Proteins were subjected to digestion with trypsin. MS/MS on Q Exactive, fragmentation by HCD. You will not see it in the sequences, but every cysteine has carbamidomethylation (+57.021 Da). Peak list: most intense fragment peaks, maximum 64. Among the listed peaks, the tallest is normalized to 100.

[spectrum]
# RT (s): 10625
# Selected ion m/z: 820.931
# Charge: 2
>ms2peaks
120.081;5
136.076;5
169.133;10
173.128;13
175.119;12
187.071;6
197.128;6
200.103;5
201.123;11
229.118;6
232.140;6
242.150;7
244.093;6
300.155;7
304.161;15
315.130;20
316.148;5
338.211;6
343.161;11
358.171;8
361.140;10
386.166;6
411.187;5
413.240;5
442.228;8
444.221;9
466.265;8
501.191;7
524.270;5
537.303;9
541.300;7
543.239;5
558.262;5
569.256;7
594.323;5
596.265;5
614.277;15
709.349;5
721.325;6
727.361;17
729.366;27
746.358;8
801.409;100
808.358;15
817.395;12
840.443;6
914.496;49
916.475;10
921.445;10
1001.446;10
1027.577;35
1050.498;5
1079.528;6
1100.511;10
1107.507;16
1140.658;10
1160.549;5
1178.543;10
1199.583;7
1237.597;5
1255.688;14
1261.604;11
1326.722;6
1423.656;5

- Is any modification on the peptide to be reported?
  No, none to report.

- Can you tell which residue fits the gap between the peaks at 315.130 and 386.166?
  Here the gap is 71.036, a match for alanine (A) with its residue mass of 71.037.

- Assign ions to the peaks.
  175.119 y_1 | 187.071 b_2 | 200.103 internal-QA | 244.093 internal-DQ | 300.155 internal-ADL | 304.161 y_2 | 315.130 b_3 | 358.171 a_4 | 386.166 b_4 | 413.240 internal-ADLL | 501.191 b_5 | 596.265 b_6-H2O | 614.277 b_6 | 709.349 b_7-H2O | 727.361 b_7 | 801.409 y_7 | 840.443 b_8 | 914.496 y_8 | 1027.577 y_9 | 1140.658 y_10 | 1255.688 y_11 | 1326.722 y_12

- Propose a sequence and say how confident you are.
  ADQADLLLPLTADER
Reliability: 0.99
Probable co-eluting peptide: DLNVVVSELEACHR, 2+, precursor 820.91. Ions: 229.118 b_2 | 343.161 b_3 | 442.228 b_4 | 541.300 b_5 | 1001.446 y_8 | 1100.511 y_9 | 1199.583 y_10